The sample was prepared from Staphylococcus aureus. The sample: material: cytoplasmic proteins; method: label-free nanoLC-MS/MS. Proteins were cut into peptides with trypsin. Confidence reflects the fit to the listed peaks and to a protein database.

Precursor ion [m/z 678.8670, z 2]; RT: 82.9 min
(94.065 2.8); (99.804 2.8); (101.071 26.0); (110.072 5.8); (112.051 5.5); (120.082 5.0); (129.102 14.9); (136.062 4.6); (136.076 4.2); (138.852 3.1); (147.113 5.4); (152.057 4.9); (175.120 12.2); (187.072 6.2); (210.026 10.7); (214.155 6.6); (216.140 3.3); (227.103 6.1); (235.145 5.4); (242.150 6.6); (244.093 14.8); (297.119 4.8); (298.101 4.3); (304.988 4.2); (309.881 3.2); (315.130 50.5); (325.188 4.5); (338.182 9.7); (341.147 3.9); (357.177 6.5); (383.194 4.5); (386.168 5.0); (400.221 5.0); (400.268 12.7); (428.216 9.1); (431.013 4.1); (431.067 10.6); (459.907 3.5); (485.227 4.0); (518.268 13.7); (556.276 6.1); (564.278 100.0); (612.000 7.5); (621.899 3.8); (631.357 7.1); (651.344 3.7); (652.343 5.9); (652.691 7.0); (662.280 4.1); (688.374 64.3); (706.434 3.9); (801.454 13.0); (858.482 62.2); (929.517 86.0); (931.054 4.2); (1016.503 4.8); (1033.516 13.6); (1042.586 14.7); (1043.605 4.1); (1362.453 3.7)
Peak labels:
175.12: y1
518.27: y4
631.36: y5
688.37: y6
801.45: y7
858.48: y8
929.52: y9
1042.59: y10
187.07: b2
315.13: b3
428.22: b4
556.28: b6
297.12: b3-H2O
298.10: b3-NH3
651.34: b7-H2O
400.22: a4
214.16: int. QI-CO
242.15: int. QI
244.09: int. DQ
357.18: int. DQI
101.07: imm(Q)
First choice: ADQIAGIGITNQR
Certainty: 0.99
Precursor mass error: +2.7 ppm
Intensity explained: 57%
Backbone bonds with an ion: 9 of 12
From protein: Glycerol kinase (glpK, P63741)
Location: 70-82
Neutral mass: 1355.719 Da
Stretches of unproven order: A1-D2, T10-Q12